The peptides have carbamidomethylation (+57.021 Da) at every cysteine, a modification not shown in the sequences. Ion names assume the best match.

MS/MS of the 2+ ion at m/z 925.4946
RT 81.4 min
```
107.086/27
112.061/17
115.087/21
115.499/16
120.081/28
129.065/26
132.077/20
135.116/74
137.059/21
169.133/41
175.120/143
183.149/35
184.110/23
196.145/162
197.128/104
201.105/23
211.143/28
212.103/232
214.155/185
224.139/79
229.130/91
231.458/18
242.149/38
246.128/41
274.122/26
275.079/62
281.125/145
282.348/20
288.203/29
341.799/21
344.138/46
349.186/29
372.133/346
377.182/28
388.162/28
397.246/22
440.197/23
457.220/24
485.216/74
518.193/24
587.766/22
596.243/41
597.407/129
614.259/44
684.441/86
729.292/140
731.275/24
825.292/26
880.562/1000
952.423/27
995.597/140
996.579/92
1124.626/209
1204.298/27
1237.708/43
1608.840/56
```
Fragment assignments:
mz,ion
169.13,int PV-CO
175.12,y1
183.15,int LP-CO
197.13,int PV
211.14,int LP
212.10,int PN
214.16,a2
224.14,b2-H2O
242.15,b2
246.13,int CI-CO
274.12,int CI
275.08,int NC
288.20,y2
372.13,int PNC
388.16,int NCI
397.25,int VSPI
485.22,int LPNC
518.19,int CIED
596.24,b5-NH3
597.41,y5
614.26,int PNCIE
684.44,y6
729.29,int PNCIED
880.56,y8
952.42,b8-H2O
995.60,y9
1124.63,y10
1237.71,y11
1608.84,y14
Proposed sequence: QLPNCIEDPVSPIVLR 0.99
Molecular formula: C81H136N22O25S | Calculated mass: 1848.9768 Da | Protein: Integrin alpha-M (ITGAM, P11215) | Position in protein: 717-732 | Species: Homo sapiens

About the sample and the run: This sample is of Homo sapiens origin. Sample details: material: primary macrophages; treatment: influenza A virus infection (H3N2 Udorn); time: 6 h; extract: phosphopeptide enrichment (iron affinity); method: Q Exactive positive DDA top10 HCD, 110 min gradient. The data were collected using HCD fragmentation.